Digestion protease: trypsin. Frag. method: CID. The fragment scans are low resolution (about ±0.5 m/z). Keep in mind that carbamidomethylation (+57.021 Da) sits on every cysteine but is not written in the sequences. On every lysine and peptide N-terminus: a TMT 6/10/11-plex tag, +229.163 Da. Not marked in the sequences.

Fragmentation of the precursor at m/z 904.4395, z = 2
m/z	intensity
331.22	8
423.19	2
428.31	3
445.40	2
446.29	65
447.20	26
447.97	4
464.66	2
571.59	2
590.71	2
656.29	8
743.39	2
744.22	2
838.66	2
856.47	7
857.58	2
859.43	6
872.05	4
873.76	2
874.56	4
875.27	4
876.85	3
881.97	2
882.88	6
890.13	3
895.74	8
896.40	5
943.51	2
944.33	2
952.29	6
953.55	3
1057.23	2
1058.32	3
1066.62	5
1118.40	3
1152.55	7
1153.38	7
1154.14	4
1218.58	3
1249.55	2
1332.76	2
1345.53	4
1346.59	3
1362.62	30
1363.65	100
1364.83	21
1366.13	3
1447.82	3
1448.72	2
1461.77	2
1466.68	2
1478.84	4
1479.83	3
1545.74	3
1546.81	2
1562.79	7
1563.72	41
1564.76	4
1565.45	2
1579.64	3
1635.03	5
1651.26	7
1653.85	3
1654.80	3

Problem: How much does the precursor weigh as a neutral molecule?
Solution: The expression (m/z − 1.00728) × 2 evaluates to 1806.864 Da.

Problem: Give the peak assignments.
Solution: b1 (331.22) | b2-H2O (428.31) | b2 (446.29) | b2 isotope (447.20) | b4 (656.29) | b5 (743.39) | b6-H2O (838.66) | b6 (856.47) | b6 isotope (857.58) | b7 (943.51) | y8 (952.29) | y10 (1152.55) | y12-NH3 (1345.53) | y12-NH3 isotope (1346.59) | y12 (1362.62) | b11 (1447.82) | b11 isotope (1448.72) | b12-NH3 (1545.74) | b12-NH3 isotope (1546.81) | b12 (1562.79)

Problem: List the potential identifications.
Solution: TDPISLSNCTEDAR
Match confidence: very high

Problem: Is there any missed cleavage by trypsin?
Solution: It has none.

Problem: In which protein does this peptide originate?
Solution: Optineurin (Optn, Q8K3K8, Mus musculus), residues 214 to 227.

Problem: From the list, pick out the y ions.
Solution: y8, y10 and y12.

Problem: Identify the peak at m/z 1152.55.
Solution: For m/z 1152.55, the assignment is y10: the last 10 residues (SLSNCTEDAR), charge 1+.